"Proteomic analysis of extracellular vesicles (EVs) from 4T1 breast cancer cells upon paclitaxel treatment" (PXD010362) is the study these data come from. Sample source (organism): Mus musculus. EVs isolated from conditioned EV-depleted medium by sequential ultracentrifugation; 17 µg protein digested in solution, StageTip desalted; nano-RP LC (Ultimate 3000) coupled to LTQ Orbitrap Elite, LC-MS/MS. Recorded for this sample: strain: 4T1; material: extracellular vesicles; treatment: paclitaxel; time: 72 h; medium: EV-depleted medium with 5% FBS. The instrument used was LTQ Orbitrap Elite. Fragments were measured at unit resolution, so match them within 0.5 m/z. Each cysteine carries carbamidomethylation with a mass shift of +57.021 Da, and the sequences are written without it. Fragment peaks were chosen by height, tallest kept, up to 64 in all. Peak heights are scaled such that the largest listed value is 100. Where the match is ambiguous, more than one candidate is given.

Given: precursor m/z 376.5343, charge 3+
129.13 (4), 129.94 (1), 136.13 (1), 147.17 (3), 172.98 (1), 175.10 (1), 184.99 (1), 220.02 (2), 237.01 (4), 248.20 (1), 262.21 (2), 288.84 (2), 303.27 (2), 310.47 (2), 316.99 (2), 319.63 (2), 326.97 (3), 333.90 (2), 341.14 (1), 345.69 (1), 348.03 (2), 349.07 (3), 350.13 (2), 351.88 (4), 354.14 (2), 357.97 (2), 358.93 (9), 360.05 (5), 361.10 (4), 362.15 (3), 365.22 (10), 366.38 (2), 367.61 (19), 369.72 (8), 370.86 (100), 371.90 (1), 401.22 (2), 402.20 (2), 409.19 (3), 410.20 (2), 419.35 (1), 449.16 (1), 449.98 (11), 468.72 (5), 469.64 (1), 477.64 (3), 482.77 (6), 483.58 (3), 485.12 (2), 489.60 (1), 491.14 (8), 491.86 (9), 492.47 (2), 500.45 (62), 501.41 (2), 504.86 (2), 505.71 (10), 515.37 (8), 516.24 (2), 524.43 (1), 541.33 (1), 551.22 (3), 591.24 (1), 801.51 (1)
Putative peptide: KTSMRDVYK
Conf.: 90%
Other contenders: KVVDPFS[Phospho]KK (prob. 5%)
Another sequence also explains some of the peaks.
Modifications: none
Elemental formula: C48H82N14O15S
Calculated monoisotopic mass: 1126.5805 Da
Intensity explained: 50%
Cleavages seen: 4 of 8
Observed mass: 1126.581 Da
Peak assignments, assuming the first:
- 129.13: y1-H2O+
- 147.17: y1+
- 370.86: parent-H2O+++
- 409.19: y3+
- 449.98: y7++
- 500.45: y8++